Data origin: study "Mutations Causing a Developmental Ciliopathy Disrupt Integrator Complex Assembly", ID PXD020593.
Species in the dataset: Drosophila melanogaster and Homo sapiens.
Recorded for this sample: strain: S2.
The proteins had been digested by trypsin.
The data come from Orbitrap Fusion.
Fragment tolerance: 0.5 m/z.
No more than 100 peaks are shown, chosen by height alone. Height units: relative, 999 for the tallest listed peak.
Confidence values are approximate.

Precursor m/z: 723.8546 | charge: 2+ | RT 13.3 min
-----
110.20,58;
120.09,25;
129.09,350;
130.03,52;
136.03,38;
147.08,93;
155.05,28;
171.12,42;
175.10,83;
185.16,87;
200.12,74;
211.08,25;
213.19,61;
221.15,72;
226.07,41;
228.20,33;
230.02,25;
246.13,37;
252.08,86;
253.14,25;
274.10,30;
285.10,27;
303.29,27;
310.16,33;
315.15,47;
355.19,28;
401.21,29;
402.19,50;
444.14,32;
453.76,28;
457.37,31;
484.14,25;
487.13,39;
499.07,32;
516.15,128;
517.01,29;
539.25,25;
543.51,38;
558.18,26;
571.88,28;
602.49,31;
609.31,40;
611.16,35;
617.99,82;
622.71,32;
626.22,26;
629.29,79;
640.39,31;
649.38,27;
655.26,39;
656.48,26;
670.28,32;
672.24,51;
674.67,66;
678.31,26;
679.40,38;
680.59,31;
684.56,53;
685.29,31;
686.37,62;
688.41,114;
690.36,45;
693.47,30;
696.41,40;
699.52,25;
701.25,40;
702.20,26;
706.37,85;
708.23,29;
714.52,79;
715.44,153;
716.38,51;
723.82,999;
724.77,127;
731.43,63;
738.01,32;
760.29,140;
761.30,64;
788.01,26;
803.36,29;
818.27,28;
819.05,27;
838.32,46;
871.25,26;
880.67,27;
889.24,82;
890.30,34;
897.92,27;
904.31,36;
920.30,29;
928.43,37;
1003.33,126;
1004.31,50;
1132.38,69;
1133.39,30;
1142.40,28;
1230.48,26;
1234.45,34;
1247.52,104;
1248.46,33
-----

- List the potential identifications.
  AKDENEMLNQVR (prob. 0.99)

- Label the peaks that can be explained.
  175.10  y1
200.12  b2
274.10  y2
315.15  b3
402.19  y3
444.14  b4
499.07  y4-NH3
516.15  y4
517.01  y4 isotope
558.18  b5
611.16  y5-H2O
629.29  y5
688.41  y11^2
760.29  y6
761.30  y6 isotope
818.27  b7
871.25  y7-H2O
889.24  y7
890.30  y7 isotope
1003.33  y8
1004.31  y8 isotope
1132.38  y9
1133.39  y9 isotope
1230.48  y10-NH3
1247.52  y10
1248.46  y10 isotope

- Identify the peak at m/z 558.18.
  That's b5 at m/z 558.18, in other words the first 5 residues (AKDEN), charge 1+.

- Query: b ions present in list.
  b2, b3, b4, b5 and b7.

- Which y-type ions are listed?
  y1, y2, y3, y4, y5, y6, y7, y8, y9, y10 and y11.